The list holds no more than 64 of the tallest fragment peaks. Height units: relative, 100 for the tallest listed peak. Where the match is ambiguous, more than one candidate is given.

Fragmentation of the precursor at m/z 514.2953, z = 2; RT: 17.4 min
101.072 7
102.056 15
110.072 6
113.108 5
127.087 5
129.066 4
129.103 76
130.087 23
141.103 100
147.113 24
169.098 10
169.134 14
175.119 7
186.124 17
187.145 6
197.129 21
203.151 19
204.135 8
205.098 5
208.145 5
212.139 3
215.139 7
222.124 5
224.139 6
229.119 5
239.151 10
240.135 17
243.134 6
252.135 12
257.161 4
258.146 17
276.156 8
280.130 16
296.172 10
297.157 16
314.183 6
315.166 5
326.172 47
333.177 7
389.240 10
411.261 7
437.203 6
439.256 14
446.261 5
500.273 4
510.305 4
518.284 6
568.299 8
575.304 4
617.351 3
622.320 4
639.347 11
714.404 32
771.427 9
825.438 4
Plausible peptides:
1) (cam)-KQPVEIEK (70%)
2) K(cam)QPVEIEK (20%)
Positional isomers that this scan does not fully resolve.
Species: Equus caballus
Precursor neutral mass: 1026.576 Da
Fragment matches (first sequence):
immonium Q 101.072
immonium E 102.056
y1-18 129.103
y1-17 130.087
y1 147.113
b1 186.124
y2-18 258.146
y2 276.156
b2-18 296.172
b2-17 297.157
b2 314.183
internal-PVE 326.172
y3 389.240
internal-PVEI 439.256
y4-18 500.273
b4 510.305
y4 518.284
internal-PVEIE 568.299
y5 617.351
b5-17 622.320
b5 639.347
y6 714.404
y7-17 825.438

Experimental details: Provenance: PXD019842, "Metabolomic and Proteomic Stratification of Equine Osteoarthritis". The sample analysed here came from Equus caballus. Sample conditions: material: synovial fluid; extract: native (no depletion). Peptides were produced with trypsin as the protease. Note that the instrument was Q Exactive.